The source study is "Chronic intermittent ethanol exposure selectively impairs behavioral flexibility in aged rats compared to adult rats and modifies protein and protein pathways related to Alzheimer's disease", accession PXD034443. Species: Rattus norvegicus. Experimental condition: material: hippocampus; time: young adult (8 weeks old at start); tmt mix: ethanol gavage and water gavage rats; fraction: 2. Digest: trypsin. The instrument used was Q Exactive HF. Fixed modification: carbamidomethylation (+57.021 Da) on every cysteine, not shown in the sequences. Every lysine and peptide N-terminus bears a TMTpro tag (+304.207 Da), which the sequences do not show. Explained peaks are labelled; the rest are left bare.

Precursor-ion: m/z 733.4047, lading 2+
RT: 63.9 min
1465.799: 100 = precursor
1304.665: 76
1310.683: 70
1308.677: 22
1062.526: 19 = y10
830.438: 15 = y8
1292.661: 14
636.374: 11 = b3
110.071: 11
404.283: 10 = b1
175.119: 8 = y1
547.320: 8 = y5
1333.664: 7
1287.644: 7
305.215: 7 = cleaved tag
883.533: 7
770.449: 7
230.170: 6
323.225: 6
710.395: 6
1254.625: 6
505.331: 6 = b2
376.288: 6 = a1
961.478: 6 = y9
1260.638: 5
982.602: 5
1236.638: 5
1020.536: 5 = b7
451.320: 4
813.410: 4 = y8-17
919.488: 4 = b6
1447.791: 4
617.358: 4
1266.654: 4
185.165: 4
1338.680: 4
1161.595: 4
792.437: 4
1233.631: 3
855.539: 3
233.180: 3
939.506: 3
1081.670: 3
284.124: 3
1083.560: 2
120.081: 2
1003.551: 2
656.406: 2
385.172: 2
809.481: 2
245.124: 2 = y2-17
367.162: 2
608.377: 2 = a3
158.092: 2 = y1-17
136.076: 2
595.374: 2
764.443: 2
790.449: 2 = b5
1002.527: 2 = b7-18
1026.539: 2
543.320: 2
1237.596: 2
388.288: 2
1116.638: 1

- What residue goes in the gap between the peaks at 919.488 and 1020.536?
  The two peaks differ by 101.048; this matches threonine (T), residue mass 101.048.

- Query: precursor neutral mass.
  1464.795 Da; that is (m/z − 1.00728) times 2.

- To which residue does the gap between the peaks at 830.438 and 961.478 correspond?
  Taking the difference yields 131.040, in agreement with methionine (M), residue mass 131.040.

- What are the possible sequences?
  VTMPGETLASR
Est. probability: 99%
Other possibilities: nothing close